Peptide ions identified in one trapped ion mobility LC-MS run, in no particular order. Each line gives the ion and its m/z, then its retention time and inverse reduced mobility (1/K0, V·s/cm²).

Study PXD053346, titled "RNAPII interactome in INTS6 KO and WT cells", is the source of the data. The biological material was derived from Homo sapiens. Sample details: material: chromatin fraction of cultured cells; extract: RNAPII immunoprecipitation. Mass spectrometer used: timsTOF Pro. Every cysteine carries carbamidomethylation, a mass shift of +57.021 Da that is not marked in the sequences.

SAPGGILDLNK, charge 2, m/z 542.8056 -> 1/K0 0.847, RT 24.0 min
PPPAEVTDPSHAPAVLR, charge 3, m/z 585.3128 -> 1/K0 0.897, RT 19.8 min
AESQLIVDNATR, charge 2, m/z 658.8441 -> 1/K0 0.926, RT 17.3 min
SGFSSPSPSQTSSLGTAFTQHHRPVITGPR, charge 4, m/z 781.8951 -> 1/K0 0.969, RT 22.2 min
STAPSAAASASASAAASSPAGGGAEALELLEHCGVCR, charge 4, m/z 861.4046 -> 1/K0 1.119, RT 33.2 min
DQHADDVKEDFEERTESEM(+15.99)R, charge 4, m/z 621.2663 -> 1/K0 0.870, RT 15.2 min
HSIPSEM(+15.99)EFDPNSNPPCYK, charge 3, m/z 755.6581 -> 1/K0 0.878, RT 18.5 min
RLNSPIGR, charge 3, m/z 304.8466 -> 1/K0 0.688, RT 9.9 min
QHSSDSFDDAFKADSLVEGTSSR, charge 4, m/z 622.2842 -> 1/K0 0.880, RT 24.5 min
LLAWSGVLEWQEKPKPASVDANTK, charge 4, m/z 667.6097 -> 1/K0 0.869, RT 31.2 min
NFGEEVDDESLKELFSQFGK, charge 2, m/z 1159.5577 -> 1/K0 1.243, RT 41.9 min
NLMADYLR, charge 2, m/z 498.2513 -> 1/K0 0.866, RT 26.9 min
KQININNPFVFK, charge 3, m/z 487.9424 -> 1/K0 0.776, RT 27.6 min
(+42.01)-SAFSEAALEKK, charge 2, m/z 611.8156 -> 1/K0 0.915, RT 22.0 min
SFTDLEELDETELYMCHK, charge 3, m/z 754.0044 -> 1/K0 0.948, RT 33.7 min